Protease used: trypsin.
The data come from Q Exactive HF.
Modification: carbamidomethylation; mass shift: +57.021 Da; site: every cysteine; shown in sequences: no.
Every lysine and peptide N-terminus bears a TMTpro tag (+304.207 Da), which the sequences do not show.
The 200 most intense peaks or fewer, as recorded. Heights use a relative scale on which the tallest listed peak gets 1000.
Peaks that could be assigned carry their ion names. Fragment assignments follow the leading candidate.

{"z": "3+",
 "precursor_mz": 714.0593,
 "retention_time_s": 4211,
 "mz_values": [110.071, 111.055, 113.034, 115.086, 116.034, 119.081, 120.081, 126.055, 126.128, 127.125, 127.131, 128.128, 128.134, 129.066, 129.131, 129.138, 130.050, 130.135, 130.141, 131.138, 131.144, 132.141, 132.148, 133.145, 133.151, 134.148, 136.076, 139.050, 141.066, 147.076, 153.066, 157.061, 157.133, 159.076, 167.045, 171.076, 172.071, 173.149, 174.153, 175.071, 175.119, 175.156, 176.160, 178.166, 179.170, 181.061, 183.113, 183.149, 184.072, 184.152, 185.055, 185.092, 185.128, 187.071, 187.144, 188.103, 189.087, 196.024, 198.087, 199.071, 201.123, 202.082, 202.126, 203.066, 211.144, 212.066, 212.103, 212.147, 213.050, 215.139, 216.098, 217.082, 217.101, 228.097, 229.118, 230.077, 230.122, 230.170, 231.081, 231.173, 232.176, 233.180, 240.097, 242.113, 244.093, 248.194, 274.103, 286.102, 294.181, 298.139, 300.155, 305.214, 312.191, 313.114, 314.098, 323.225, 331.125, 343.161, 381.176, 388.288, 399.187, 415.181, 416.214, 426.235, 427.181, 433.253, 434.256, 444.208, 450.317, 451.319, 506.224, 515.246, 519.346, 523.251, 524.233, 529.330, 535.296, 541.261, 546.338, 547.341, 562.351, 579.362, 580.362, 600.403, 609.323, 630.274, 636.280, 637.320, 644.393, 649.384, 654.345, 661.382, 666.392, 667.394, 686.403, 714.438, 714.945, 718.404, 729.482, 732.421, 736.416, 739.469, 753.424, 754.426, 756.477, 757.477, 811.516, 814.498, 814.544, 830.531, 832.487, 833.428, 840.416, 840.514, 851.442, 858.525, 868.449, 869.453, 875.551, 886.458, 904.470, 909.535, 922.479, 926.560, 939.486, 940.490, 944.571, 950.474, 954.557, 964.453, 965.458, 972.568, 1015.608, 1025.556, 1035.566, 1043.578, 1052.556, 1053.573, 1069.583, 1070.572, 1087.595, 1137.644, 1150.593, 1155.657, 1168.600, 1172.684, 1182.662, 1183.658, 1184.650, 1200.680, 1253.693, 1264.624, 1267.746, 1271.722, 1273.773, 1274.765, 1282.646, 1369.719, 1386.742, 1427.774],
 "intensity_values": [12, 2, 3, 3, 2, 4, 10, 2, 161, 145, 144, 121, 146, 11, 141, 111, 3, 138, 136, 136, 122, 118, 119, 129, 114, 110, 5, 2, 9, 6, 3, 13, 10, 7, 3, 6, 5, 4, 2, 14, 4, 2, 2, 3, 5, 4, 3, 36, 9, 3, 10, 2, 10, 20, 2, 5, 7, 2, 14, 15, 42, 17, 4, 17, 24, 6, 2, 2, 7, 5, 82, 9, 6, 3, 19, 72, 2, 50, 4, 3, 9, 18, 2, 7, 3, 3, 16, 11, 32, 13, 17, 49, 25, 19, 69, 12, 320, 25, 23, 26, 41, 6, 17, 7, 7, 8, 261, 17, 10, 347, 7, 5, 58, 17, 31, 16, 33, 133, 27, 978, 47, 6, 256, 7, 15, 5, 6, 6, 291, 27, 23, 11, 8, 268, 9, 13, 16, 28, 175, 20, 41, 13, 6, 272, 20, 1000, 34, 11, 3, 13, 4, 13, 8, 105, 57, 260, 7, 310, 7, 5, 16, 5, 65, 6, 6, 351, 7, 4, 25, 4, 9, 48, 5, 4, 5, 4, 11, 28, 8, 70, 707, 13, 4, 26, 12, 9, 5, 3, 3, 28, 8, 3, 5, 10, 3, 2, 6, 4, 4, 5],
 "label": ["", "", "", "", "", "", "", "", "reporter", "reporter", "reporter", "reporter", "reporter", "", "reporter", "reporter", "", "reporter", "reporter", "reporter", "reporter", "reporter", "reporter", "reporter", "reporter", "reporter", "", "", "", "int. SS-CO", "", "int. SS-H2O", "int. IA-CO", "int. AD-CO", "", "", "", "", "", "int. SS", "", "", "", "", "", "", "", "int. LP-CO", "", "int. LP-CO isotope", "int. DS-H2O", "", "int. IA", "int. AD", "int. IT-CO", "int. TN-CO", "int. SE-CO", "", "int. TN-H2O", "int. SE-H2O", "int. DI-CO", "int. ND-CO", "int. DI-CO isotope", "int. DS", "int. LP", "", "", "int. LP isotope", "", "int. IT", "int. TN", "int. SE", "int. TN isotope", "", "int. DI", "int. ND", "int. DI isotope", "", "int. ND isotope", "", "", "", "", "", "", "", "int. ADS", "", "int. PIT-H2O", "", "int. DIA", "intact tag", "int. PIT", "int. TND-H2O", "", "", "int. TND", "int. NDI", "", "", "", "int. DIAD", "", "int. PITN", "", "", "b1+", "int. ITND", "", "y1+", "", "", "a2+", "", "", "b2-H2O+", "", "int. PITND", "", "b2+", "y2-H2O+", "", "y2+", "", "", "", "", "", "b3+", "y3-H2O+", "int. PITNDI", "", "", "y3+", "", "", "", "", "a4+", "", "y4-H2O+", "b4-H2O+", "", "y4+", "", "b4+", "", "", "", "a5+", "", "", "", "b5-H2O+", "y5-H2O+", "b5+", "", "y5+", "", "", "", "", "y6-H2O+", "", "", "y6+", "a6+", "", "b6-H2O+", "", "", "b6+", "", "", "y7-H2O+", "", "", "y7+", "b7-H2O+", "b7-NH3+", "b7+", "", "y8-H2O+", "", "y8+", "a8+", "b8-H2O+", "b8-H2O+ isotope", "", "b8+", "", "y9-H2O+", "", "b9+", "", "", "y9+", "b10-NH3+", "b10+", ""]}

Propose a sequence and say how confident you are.
ELPITNDIADSSEK
Confidence: high, 99%

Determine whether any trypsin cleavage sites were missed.
Count: 0.

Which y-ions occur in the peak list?
y1, y2, y3, y4, y5, y6, y7, y8 and y9.

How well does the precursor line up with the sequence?
We calculate m/z 714.0592, so the error is +0.2 ppm.